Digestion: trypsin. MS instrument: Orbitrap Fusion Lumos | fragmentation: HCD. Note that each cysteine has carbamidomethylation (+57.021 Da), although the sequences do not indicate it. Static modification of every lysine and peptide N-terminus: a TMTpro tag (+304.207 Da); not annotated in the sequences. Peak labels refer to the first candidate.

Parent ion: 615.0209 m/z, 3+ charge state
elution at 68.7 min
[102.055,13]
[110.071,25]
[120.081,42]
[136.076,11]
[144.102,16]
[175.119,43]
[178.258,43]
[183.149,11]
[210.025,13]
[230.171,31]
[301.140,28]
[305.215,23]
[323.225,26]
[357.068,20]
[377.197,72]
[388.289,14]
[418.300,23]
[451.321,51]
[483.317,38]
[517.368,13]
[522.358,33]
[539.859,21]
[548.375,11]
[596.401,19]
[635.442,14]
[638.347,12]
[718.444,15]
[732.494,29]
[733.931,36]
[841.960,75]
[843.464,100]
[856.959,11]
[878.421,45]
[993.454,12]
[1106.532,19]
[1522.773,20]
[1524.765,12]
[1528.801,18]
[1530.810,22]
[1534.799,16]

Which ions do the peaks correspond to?
y1 +R (175.119), y3 +AM (377.197), y7 (878.421), y8 +D (993.454), y9 +L (1106.532), b3++ +KLD (483.317), b4++ +L (539.859), b5++ +I (596.401), b7++ +CD (733.931), tag ion (305.215)

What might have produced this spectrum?
KLDLICDAMR
Certainty: 99%

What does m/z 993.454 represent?
You are looking at y8 at m/z 993.454, which corresponds to the last 8 residues (DLICDAMR), charge 1+.

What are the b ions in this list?
b3, b4, b5 and b7.

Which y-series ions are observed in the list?
y1, y3, y7, y8 and y9.

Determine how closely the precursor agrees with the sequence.
Calculated m/z 615.0190 implies an error of +3.0 ppm.